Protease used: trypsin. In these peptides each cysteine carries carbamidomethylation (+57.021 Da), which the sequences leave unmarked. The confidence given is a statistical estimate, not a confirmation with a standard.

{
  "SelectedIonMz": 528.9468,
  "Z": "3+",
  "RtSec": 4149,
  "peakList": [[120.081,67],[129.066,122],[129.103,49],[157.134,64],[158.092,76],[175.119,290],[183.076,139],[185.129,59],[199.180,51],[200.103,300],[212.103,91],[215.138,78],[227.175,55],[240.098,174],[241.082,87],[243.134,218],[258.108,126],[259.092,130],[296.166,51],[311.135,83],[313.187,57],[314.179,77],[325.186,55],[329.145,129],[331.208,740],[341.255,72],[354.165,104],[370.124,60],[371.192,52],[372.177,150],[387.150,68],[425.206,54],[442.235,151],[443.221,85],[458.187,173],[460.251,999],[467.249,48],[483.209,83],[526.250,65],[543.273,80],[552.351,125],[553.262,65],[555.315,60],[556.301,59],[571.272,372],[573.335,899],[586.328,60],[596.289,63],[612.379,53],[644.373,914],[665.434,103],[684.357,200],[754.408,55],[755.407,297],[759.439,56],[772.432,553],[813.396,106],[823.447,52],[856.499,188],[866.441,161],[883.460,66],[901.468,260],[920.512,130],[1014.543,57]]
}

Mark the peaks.
175.119 y1
331.208 y3
460.251 y4
573.335 y5
644.373 y6
772.432 y7
901.468 y8
200.103 b2
329.145 b3
458.187 b4
571.272 b5
684.357 b6
813.396 b7
158.092 y1-NH3
314.179 y3-NH3
443.221 y4-NH3
755.407 y7-NH3
883.460 y8-H2O
183.076 b2-NH3
311.135 b3-H2O
553.262 b5-H2O
543.273 a5
157.134 internal AL-CO
185.129 internal AL
199.180 internal LL-CO
215.138 internal EL-CO
227.175 internal LL
240.098 internal QE-H2O
241.082 internal EE-H2O
243.134 internal EL
258.108 internal QE
259.092 internal EE
313.187 internal QAL
354.165 internal EEL-H2O
371.192 internal LEQ
372.177 internal EEL
387.150 internal QEE

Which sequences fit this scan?
AQEELLEQALEGVR 99%
Looks chimeric with: KLVPNIPFQM[Oxidation]LLR, 3+, precursor 528.98. Ions: b3 341.255, b5 552.351, b6 665.434, y6 823.447